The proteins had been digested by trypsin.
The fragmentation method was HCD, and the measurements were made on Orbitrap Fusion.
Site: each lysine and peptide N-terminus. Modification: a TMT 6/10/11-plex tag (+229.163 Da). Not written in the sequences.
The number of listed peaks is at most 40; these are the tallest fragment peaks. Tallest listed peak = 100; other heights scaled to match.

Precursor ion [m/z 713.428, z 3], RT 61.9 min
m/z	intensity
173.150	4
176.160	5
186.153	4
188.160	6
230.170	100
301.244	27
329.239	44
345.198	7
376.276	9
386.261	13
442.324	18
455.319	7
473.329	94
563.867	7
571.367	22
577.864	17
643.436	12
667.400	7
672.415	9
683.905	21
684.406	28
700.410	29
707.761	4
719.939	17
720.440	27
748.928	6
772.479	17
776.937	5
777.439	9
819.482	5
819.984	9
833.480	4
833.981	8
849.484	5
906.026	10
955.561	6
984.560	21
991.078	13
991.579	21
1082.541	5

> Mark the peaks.
230.170 [tag ion]; 473.329 [y2]; 329.239 [b1]; 700.410 [b4]; 684.406 [b8++ 13C]; 720.440 [y9++ 13C]; 301.244 [a1]; 571.367 [b3]; 683.905 [b8++]; 984.560 [y7]; 442.324 [b2]; 772.479 [y5]; 577.864 [b6++]; 719.939 [y9++]; 643.436 [y4]; 376.276 [y1]; 672.415 [a4]; 833.981 [b11++ 13C]; 455.319 [y2-H2O]; 667.400 [int(PKPD)]; 776.937 [b10++]; 707.761 [precursor-NH3+++]; 833.480 [b11++]

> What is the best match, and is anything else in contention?
VIEEPKPDEGLPK - 0.99

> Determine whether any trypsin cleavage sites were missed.
No, none.

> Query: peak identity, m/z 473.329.
For m/z 473.329, the assignment is y2: the last 2 residues (PK), charge 1+.

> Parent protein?
Bent, isoform F (bt, D1YSG0), residues 1088 to 1100; the same sequence is also encoded elsewhere (other genes: 1).

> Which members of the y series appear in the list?
y1, y2, y4, y5, y7 and y9.